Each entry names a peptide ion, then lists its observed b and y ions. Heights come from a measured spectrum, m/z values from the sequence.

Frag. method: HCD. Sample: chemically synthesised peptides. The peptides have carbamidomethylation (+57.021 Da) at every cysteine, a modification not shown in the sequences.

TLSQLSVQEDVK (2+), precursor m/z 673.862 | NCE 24
147.113 = 8 [y_1+]
215.139 = 55 [b_2+]
246.181 = 9 [y_2+]
302.171 = 11 [b_3+]
361.208 = 5 [y_3+]
430.230 = 13 [b_4+]
490.251 = 11 [y_4+]
523.280 = 7 [y_9++]
543.314 = 20 [b_5+]
566.796 = 44 [y_10++]
618.309 = 20 [y_5+]
623.338 = 5 [y_11++]
630.346 = 4 [b_6+]
717.378 = 19 [y_6+]
729.414 = 2 [b_7+]
804.410 = 100 [y_7+]
917.494 = 61 [y_8+]
986.515 = 2 [b_9+]
1045.552 = 17 [y_9+]
1101.542 = 3 [b_10+]
1132.584 = 94 [y_10+]
1200.611 = 2 [b_11+]

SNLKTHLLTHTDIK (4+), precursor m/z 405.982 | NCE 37
147.113 = 100 [y_1+]
202.082 = 43 [b_2+]
260.197 = 98 [y_2+]
307.169 = 4 [y_5++]
315.166 = 3 [b_3+]
341.188 = 2 [b_6++]
357.693 = 3 [y_6++]
375.224 = 14 [y_3+]
397.730 = 2 [b_7++]
414.235 = 2 [y_7++]
416.235 = 3 [b_11+++]
476.271 = 24 [y_4+]
539.306 = 9 [y_9++]
544.309 = 2 [b_5+]
589.830 = 3 [y_10++]
613.330 = 16 [y_5+]
653.878 = 6 [y_11++]
681.368 = 26 [b_6+]
710.420 = 1 [y_12++]
714.378 = 17 [y_6+]
794.452 = 4 [b_7+]
827.462 = 13 [y_7+]
940.546 = 11 [y_8+]
1077.605 = 2 [y_9+]
1178.653 = 1 [y_10+]

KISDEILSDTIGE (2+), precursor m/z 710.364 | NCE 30
148.060 = 39 [y_1+]
205.082 = 100 [y_2+]
242.186 = 4 [b_2+]
318.166 = 22 [y_3+]
329.218 = 3 [b_3+]
400.232 = 5 [b_7++]
419.214 = 5 [y_4+]
443.748 = 5 [b_8++]
444.245 = 9 [b_4+]
501.261 = 4 [b_9++]
534.241 = 2 [y_5+]
551.785 = 37 [b_10++]
573.288 = 11 [b_5+]
621.273 = 7 [y_6+]
636.838 = 2 [b_12++]
686.372 = 47 [b_6+]
734.357 = 6 [y_7+]
799.456 = 57 [b_7+]
886.488 = 18 [b_8+]
1001.515 = 31 [b_9+]
1102.563 = 69 [b_10+]
1215.647 = 21 [b_11+]
1272.668 = 5 [b_12+]

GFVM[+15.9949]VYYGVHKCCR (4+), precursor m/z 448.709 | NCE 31
175.119 = 11 [y_1+]
205.097 = 16 [b_2+]
304.166 = 17 [b_3+]
312.141 = 2 [y_4++]
335.150 = 3 [y_2+]
360.501 = 2 [y_8+++]
380.671 = 57 [y_5++]
430.205 = 9 [y_6++]
451.201 = 25 [b_4+]
458.716 = 56 [y_7++]
495.180 = 27 [y_3+]
540.247 = 100 [y_8++]
550.269 = 11 [b_5+]
621.779 = 53 [y_9++]
623.275 = 39 [y_4+]
671.313 = 35 [y_10++]
713.333 = 5 [b_6+]
744.831 = 8 [y_11++]
760.334 = 28 [y_5+]
859.403 = 2 [y_6+]
916.424 = 10 [y_7+]
1079.487 = 5 [y_8+]

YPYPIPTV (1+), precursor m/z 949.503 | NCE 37
219.134 = 19 [y_2+]
261.123 = 100 [b_2+]
316.187 = 72 [y_3+]
424.187 = 17 [b_3+]
429.271 = 3 [y_4+]
521.239 = 28 [b_4+]
526.324 = 2 [y_5+]
634.324 = 3 [b_5+]

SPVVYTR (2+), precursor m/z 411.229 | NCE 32
175.119 = 53 [y_1+]
185.092 = 33 [b_2+]
276.167 = 6 [y_2+]
284.160 = 13 [b_3+]
367.713 = 13 [y_6++]
439.230 = 45 [y_3+]
538.298 = 100 [y_4+]
637.367 = 86 [y_5+]
734.420 = 6 [y_6+]

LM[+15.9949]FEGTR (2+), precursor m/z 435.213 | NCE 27
175.119 = 3 [y_1+]
261.127 = 21 [b_2+]
333.188 = 14 [y_3+]
378.671 = 10 [y_6++]
408.195 = 2 [b_3+]
462.231 = 13 [y_4+]
609.299 = 100 [y_5+]
756.334 = 20 [y_6+]

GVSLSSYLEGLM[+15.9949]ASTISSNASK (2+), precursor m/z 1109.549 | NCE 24
147.113 = 5 [y_1+]
157.097 = 2 [b_2+]
234.145 = 12 [y_2+]
244.129 = 8 [b_3+]
305.182 = 11 [y_3+]
357.213 = 2 [b_4+]
419.225 = 10 [y_4+]
444.245 = 10 [b_5+]
506.257 = 14 [y_5+]
531.277 = 3 [b_6+]
593.289 = 75 [y_6+]
694.341 = 11 [b_7+]
706.373 = 15 [y_7+]
807.425 = 29 [b_8+]
887.930 = 2 [y_17++]
894.453 = 34 [y_9+]
931.446 = 6 [y_18++]
936.467 = 21 [b_9+]
965.490 = 39 [y_10+]
987.988 = 9 [y_19++]
993.489 = 11 [b_10+]
1031.504 = 11 [y_20++]
1106.573 = 16 [b_11+]
1112.525 = 57 [y_11+]
1225.609 = 22 [y_12+]
1253.608 = 11 [b_12+]
1282.631 = 100 [y_13+]
1324.645 = 12 [b_13+]
1411.677 = 78 [y_14+]
1524.757 = 47 [y_15+]
1687.821 = 17 [y_16+]
1774.853 = 17 [y_17+]
1861.885 = 14 [y_18+]

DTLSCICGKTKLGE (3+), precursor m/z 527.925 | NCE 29
148.060 = 12 [y_1+]
205.082 = 2 [y_2+]
217.082 = 29 [b_2+]
318.166 = 3 [y_3+]
330.166 = 1 [b_3+]
446.261 = 2 [y_4+]
446.731 = 5 [y_8++]
503.273 = 8 [y_9++]
547.309 = 3 [y_5+]
583.289 = 23 [y_10++]
626.805 = 100 [y_11++]
683.347 = 61 [y_12++]
732.425 = 7 [y_7+]
733.871 = 1 [y_13++]
892.456 = 9 [y_8+]
1005.540 = 3 [y_9+]

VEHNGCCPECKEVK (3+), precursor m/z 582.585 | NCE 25
147.113 = 12 [y_1+]
229.118 = 20 [b_2+]
246.181 = 45 [y_2+]
332.178 = 5 [y_5++]
366.177 = 16 [b_3+]
429.155 = 3 [b_7++]
445.226 = 23 [y_7++]
480.220 = 6 [b_4+]
503.319 = 2 [y_4+]
525.241 = 6 [y_8++]
537.242 = 2 [b_5+]
542.203 = 2 [b_9++]
633.767 = 19 [y_10++]
663.349 = 8 [y_5+]
686.266 = 8 [b_11++]
690.789 = 47 [y_11++]
697.272 = 9 [b_6+]
750.787 = 81 [b_12++]
759.318 = 100 [y_12++]
792.392 = 3 [y_6+]
800.321 = 20 [b_13++]
823.840 = 14 [y_13++]
857.303 = 11 [b_7+]
889.445 = 30 [y_7+]
1049.475 = 2 [y_8+]
1083.398 = 3 [b_9+]

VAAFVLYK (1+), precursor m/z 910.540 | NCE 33
147.113 = 15 [y_1+]
171.113 = 11 [b_2+]
242.150 = 45 [b_3+]
310.176 = 27 [y_2+]
389.218 = 100 [b_4+]
423.260 = 40 [y_3+]
488.287 = 42 [b_5+]
522.329 = 21 [y_4+]
601.371 = 20 [b_6+]
669.397 = 8 [y_5+]
740.434 = 8 [y_6+]
764.434 = 2 [b_7+]

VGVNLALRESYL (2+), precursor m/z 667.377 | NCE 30
132.102 = 9 [y_1+]
157.097 = 17 [b_2+]
256.166 = 16 [b_3+]
295.165 = 22 [y_2+]
370.208 = 17 [b_4+]
412.261 = 1 [b_8++]
476.782 = 4 [b_9++]
483.293 = 11 [b_5+]
520.298 = 4 [b_10++]
554.330 = 5 [b_6+]
601.830 = 2 [b_11++]
667.341 = 51 [y_5+]
780.425 = 49 [y_6+]
823.515 = 7 [b_8+]
851.462 = 100 [y_7+]
952.557 = 6 [b_9+]
964.546 = 38 [y_8+]
1039.589 = 23 [b_10+]
1078.589 = 62 [y_9+]
1177.658 = 6 [y_10+]
1202.653 = 6 [b_11+]
1234.679 = 20 [y_11+]

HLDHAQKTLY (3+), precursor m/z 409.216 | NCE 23
182.081 = 100 [y_1+]
252.122 = 43 [b_4++]
287.640 = 29 [b_5++]
362.205 = 14 [y_6++]
415.717 = 29 [b_7++]
466.241 = 43 [b_8++]
503.236 = 29 [b_4+]
522.783 = 86 [b_9++]
524.308 = 14 [y_4+]
544.790 = 14 [y_9++]
652.366 = 14 [y_5+]

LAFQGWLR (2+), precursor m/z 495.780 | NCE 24
175.119 = 11 [y_1+]
185.128 = 55 [b_2+]
288.203 = 7 [y_2+]
330.185 = 5 [y_5++]
332.197 = 10 [b_3+]
403.719 = 78 [y_6++]
439.238 = 4 [y_7++]
460.255 = 5 [b_4+]
474.282 = 8 [y_3+]
531.304 = 87 [y_4+]
659.362 = 57 [y_5+]
703.356 = 1 [b_6+]
806.431 = 100 [y_6+]
816.440 = 2 [b_7+]
877.468 = 42 [y_7+]